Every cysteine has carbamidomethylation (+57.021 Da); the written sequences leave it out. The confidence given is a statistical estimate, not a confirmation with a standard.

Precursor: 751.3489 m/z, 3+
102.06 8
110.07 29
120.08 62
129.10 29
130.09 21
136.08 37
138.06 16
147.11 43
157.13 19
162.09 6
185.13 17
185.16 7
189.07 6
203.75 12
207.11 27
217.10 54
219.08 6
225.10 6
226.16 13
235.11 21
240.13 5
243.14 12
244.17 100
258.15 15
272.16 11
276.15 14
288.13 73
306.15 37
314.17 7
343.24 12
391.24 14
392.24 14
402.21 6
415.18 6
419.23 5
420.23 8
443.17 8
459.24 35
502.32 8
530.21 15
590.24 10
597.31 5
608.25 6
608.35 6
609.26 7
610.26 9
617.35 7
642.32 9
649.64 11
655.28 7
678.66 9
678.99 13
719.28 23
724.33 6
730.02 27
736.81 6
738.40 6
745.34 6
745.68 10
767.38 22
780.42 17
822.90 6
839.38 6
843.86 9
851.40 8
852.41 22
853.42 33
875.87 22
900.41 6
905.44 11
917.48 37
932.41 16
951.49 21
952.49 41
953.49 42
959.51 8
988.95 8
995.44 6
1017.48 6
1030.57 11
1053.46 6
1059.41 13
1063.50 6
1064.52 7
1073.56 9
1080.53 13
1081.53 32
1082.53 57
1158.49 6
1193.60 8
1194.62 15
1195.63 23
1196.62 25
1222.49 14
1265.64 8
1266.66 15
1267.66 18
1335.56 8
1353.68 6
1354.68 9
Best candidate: AM(ox)SHFEPNEYIHYDLLEK
P(correct): 99%
Other contenders: none close
PTMs: oxidation on M2
Theoretical neutral mass: 2251.0256 Da
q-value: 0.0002
Source protein: Aconitate hydratase, mitochondrial (ACO2, Q99798)
Location: 33-50
Protein's organism: Homo sapiens
Stretches of unproven order: A1-M2, P7-E9
Assignments:
147.11  y1
276.15  y2
502.32  y4
617.35  y5
780.42  y6
917.48  y7
459.24  y7²⁺
1030.57  y8
1193.60  y9
597.31  y9²⁺
767.38  y12²⁺
905.44  y14²⁺
649.64  y15³⁺
1017.48  y16²⁺
678.66  y16³⁺
219.08  b2
443.17  b4
590.24  b5
719.28  b6
1059.41  b9
530.21  b9²⁺
1222.49  b10
1335.56  b11
736.81  b12²⁺
875.87  b14²⁺
932.41  b15²⁺
988.95  b16²⁺
1053.46  b17²⁺
129.10  y1-H2O
130.09  y1-NH3
258.15  y2-H2O
822.90  y13-H2O²⁺
655.28  b6-CH4SO
1158.49  b10-CH4SO
415.18  a4
730.02  p-CH4SO³⁺
745.34  p-H2O³⁺
745.68  p-NH3³⁺
102.06  imm E
110.07  imm H
120.08  imm F
136.08  imm Y
678.99  y16³⁺ 13C

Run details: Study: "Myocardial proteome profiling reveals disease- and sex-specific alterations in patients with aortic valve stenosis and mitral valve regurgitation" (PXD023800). Source species: Homo sapiens. The sample: run type: pooled QC; method: Q Exactive HF-X, label-free data-dependent acquisition, unfractionated. Digested with trypsin. Method used for fragmentation: HCD.